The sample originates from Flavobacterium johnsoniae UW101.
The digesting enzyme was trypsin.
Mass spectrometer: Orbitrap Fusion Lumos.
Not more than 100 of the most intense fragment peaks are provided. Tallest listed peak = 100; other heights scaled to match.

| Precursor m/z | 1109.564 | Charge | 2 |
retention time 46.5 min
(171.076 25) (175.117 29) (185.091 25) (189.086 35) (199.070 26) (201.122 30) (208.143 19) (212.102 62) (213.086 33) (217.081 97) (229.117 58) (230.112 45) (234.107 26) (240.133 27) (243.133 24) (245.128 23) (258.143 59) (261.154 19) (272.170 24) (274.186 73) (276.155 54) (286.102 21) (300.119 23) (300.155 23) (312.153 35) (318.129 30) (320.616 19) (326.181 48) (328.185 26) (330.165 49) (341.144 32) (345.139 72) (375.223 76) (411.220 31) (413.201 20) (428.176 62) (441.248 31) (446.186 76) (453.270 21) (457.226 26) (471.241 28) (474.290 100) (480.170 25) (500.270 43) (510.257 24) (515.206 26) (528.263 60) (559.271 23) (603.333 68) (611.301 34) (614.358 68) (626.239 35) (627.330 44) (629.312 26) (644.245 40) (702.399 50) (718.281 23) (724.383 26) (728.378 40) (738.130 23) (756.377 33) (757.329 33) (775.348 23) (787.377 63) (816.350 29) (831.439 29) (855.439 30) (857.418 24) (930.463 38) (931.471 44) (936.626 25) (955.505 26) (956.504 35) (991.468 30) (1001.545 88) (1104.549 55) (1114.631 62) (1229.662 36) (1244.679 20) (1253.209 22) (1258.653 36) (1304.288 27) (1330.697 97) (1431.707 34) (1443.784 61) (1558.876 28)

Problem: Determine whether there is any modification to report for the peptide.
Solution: No.

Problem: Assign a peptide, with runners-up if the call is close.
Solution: SEQTSELLTDLGLEVEVVEK, probability 99%

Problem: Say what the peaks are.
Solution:
a2	189.086
b2-H2O	199.070
b2	217.081
y2-H2O	258.143
y2	276.155
int(TSE-H2O)	300.119
int(GLE)	300.155
int(SEL-H2O)	312.153
int(TSE)	318.129
int(VEV)	328.185
int(SEL)	330.165
b3	345.139
y3	375.223
b4-H2O	428.176
b4	446.186
int(EVEV)	457.226
int(LEVE)	471.241
y4	474.290
b5-H2O	515.206
y5	603.333
b6-H2O	644.245
y6	702.399
b7-H2O	757.329
b7	775.348
y7	831.439
y9	1001.545
y10	1114.631
y11	1229.662
y12	1330.697
y13	1443.784

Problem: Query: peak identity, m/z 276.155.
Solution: Ion y2 is the peak at m/z 276.155: the last 2 residues (EK), charge 1+.

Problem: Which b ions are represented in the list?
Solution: b2, b3, b4 and b7.